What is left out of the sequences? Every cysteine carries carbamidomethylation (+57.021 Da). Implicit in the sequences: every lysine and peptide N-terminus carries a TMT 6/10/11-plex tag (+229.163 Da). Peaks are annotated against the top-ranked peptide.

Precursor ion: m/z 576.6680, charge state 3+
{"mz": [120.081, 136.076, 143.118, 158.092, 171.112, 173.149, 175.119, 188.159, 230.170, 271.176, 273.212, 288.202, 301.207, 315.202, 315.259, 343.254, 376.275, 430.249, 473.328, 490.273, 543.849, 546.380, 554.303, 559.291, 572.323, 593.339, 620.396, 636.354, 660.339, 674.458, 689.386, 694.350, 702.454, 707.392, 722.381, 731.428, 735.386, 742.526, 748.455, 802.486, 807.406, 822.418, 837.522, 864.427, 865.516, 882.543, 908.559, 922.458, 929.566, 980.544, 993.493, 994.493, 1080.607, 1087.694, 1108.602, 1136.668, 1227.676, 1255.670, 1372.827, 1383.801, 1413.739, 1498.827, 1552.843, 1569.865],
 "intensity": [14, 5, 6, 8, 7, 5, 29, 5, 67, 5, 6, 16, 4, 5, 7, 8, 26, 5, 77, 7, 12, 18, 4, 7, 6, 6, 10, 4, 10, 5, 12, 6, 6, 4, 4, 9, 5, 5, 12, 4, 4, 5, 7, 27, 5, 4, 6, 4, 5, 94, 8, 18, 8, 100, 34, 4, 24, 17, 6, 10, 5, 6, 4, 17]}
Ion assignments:
m/z 120.081: imm. F
m/z 136.076: imm. Y
m/z 230.170: cleaved tag
m/z 376.275: y1+
m/z 473.328: y2+
m/z 620.396: y3+
m/z 636.354: internal-KYD
m/z 674.458: a2+
m/z 702.454: b2+
m/z 731.428: y4-NH3+
m/z 748.455: y4+
m/z 837.522: a3+
m/z 865.516: b3+
m/z 980.544: b4+
m/z 1080.607: a5+
m/z 1108.602: b5+
m/z 1227.676: a6+
m/z 1255.670: b6+
m/z 1383.801: y7+
Best match: DKYDQFPK (prob. 99%)
PTMs: only the fixed ones
Elemental formula: C72[13C]12H129N14[15N]3O21
Calculated mass: 1726.9863 Da
Matched intensity: 49%
Bonds covered: 7 of 7
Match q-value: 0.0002
Measured neutral mass: 1726.982 Da

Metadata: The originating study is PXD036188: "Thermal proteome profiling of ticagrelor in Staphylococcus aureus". Source organism: Staphylococcus aureus. Sample details: tmt mix: ticagrelor doses and temperatures (2D thermal proteome profiling). Digestion of the proteins employed trypsin. The experiment used Q Exactive as its mass spectrometer.